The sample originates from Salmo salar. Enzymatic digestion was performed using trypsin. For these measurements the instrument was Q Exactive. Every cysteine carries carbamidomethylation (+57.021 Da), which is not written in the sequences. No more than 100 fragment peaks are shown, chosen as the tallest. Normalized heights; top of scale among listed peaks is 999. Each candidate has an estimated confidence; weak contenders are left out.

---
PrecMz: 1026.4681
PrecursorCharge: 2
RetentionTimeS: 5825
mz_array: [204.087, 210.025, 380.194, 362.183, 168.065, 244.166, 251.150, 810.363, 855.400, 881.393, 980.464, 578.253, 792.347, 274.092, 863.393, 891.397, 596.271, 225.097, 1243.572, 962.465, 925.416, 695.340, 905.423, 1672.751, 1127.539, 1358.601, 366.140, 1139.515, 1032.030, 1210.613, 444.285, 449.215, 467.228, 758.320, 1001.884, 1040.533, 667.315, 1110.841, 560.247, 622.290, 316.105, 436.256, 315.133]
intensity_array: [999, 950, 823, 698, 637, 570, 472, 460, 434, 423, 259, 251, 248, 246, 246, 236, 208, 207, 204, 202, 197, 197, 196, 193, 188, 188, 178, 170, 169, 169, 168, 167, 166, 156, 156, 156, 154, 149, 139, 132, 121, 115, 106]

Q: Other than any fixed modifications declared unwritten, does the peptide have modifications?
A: No, none to report.

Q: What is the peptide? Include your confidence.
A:
  ELHSEVDAVFSYENHLY (confidence 99%)

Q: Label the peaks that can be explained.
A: 925.416: y7, 1672.751: y14, 905.423: y15^2, 380.194: b3, 467.228: b4, 596.271: b5, 695.340: b6, 810.363: b7, 881.393: b8, 980.464: b9, 1127.539: b10, 362.183: b3-H2O, 449.215: b4-H2O, 578.253: b5-H2O, 792.347: b7-H2O, 863.393: b8-H2O, 962.465: b9-H2O, 225.097: internal HS, 251.150: internal LH

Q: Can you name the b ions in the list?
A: b3, b4, b5, b6, b7, b8, b9 and b10.

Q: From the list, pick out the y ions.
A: y7, y14 and y15.

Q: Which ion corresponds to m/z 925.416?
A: m/z 925.416, ion y7, the last 7 residues (SYENHLY), charge 1+.